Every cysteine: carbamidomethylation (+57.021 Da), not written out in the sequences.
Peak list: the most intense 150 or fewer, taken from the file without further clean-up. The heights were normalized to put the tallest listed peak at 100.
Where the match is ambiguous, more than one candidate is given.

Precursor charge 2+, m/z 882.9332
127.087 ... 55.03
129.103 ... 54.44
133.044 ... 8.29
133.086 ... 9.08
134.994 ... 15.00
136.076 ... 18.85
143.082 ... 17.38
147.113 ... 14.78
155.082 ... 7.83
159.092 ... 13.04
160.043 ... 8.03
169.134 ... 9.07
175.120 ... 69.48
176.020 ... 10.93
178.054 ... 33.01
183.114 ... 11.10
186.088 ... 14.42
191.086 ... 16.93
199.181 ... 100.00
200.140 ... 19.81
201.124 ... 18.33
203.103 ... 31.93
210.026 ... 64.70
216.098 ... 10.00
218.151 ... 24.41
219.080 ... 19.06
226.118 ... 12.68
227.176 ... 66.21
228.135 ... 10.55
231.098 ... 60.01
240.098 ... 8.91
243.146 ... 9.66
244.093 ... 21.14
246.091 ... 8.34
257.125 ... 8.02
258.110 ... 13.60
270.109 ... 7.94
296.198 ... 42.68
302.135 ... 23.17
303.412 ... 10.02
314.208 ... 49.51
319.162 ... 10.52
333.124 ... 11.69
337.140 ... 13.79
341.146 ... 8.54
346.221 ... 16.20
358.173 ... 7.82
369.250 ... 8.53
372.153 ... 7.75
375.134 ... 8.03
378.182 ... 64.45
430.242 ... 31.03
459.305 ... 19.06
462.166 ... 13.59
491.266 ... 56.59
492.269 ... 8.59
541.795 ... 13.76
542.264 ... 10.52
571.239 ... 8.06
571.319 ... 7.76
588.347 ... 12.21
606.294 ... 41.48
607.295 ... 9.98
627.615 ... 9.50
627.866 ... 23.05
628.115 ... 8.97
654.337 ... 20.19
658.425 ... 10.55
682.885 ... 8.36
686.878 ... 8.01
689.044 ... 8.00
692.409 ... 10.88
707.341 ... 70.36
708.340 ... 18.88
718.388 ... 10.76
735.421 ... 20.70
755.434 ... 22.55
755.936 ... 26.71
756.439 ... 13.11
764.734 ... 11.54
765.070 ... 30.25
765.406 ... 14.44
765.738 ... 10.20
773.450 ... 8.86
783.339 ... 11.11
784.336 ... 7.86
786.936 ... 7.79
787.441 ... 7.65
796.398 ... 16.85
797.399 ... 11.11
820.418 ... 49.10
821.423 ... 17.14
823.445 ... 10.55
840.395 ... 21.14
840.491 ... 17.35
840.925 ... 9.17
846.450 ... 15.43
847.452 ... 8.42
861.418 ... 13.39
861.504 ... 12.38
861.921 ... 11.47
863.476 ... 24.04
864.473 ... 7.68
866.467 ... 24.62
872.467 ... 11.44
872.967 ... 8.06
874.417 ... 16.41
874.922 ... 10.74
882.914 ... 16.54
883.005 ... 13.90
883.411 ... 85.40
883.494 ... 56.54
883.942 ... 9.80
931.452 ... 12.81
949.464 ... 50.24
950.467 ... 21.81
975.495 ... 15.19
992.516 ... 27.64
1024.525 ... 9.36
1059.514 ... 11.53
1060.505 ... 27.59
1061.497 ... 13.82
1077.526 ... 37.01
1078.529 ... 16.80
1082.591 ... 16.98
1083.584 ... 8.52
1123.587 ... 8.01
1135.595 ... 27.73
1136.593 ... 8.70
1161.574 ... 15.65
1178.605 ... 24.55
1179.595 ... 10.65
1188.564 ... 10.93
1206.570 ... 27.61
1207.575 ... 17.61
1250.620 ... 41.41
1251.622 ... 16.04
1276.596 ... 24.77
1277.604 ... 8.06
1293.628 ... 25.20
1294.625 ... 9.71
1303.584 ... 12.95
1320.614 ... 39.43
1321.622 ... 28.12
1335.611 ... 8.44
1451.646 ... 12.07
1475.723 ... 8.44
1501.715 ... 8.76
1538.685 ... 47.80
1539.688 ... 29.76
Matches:
#1 ILSMNEQELTDLCAK | 0.99
Elemental formula: C73H125N19O27S2
Monoisotopic mass: 1763.8434 Da
Precursor mass error: +4.8 ppm
Share of listed intensity explained: 40%
Cleavages seen: 13 of 14
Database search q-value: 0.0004
Taxon: Candidatus Nitrospira
Precursor neutral mass: 1763.852 Da
Order taken from the database: none
What each peak is: 199.181: a2 | 707.341: y6 | 227.176: b2 | 378.182: y3 | 491.266: y4 | 129.103: y1-H2O | 949.464: y8 | 314.208: b3 | 820.418: y7 | 1538.685: y13 | 296.198: b3-H2O | 606.294: y5 | 1320.614: y11 | 1077.526: y9 | 1539.688: y13 isotope | 1321.622: y11 isotope | 1206.570: y10 | 1060.505: y9-NH3 | 218.151: y2 | 950.467: y8 isotope | 200.140: y2-H2O | 708.340: y6 isotope | 201.124: y2-NH3 | 1207.575: y10 isotope | 821.423: y7 isotope | 1078.529: y9 isotope | 874.417: prec-NH3++ | 147.113: y1 | 462.166: internal SMNE | 1303.584: y11-NH3 | 931.452: y8-H2O | 1451.646: y12 | 333.124: internal SMN | 1059.514: y9-H2O | 1188.564: y10-H2O | 874.922: prec-NH3++ isotope | 542.264: b5-NH3 | 607.295: y5 isotope | 492.269: y4 isotope | 133.044: imm(C(cam)) | 375.134: internal MNE | 372.153: internal NEQ

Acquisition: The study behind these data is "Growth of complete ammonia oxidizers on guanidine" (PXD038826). The sample originates from Candidatus Nitrospira inopinata. Digestion protease: trypsin. Spectra were acquired by HCD fragmentation; the instrument was Q Exactive HF.